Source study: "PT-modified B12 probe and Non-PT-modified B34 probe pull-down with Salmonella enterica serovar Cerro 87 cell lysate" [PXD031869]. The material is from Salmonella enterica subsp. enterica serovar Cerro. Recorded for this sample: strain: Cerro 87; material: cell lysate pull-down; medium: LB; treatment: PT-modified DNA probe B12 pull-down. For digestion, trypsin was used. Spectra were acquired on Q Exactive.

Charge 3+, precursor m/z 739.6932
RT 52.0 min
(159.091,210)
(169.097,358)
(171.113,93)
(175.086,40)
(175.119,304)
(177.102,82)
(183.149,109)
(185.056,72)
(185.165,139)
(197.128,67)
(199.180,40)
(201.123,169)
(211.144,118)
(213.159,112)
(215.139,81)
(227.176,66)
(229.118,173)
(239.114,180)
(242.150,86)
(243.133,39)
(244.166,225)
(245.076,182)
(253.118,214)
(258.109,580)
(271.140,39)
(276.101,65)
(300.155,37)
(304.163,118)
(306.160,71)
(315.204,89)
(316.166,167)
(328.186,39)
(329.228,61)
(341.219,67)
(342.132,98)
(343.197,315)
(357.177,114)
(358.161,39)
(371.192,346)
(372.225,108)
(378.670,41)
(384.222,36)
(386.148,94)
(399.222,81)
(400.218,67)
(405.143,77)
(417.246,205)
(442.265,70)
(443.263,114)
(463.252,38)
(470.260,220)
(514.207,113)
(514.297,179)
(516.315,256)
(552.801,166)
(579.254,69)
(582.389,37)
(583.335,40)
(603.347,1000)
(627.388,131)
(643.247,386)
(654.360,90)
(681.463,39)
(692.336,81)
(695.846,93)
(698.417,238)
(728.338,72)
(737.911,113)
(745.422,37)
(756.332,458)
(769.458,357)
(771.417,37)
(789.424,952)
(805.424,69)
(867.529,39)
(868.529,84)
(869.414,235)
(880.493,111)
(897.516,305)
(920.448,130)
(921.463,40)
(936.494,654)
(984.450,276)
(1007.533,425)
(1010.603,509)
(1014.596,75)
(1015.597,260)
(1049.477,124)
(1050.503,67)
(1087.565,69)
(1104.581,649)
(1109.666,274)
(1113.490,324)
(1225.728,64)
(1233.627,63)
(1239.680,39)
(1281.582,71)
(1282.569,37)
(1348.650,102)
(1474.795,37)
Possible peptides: {"THM(ox)QELLDEPAFWSVLER": "firm, 99%"}
Error: +0.3 ppm
Bonds covered: 16 of 17
From protein: DNA phosphorothioation protein DptG (dptG, E2D682)
Taxon: Salmonella enterica
Measured neutral mass: 2216.058 Da
Matched peaks: 159.091 (imm(W)); 169.097 (int PA); 175.119 (y1); 185.165 (int VL-CO); 199.180 (int LL-CO); 201.123 (int LD-CO); 213.159 (int VL); 215.139 (int EL-CO); 227.176 (int LL); 229.118 (int LD); 239.114 (b2); 243.133 (int EL); 245.076 (int DE); 276.101 (int M(ox)Q); 304.163 (y2); 316.166 (int PAF); 342.132 (int DEP); 358.161 (a3); 378.670 (b6++); 386.148 (b3); 400.218 (y3-NH3); 405.143 (int M(ox)QE); 417.246 (y3); 514.207 (b4); 516.315 (y4); 552.801 (y9++); 579.254 (b5-CH4SO); 603.347 (y5); 643.247 (b5); 692.336 (b6-CH4SO); 728.338 (a6); 756.332 (b6); 771.417 (y6-H2O); 789.424 (y6); 805.424 (b7-CH4SO); 869.414 (b7); 920.448 (b8-CH4SO); 936.494 (y7); 984.450 (b8); 1007.533 (y8); 1087.565 (y9-NH3); 1104.581 (y9); 1113.490 (b9); 1233.627 (y10); 1281.582 (b11); 1348.650 (y11)
Apparently also in the isolation window: AADIVLQAAIAAGAPK, charge 2, m/z 740.43; its peaks: 244.166 (y2); 258.109 (b3); 315.204 (y3); 371.192 (b4); 372.225 (y4); 443.263 (y5); 470.260 (b5); 514.297 (y6); 698.417 (y8); 769.458 (y9); 897.516 (y10); 1010.603 (y11); 1109.666 (y12)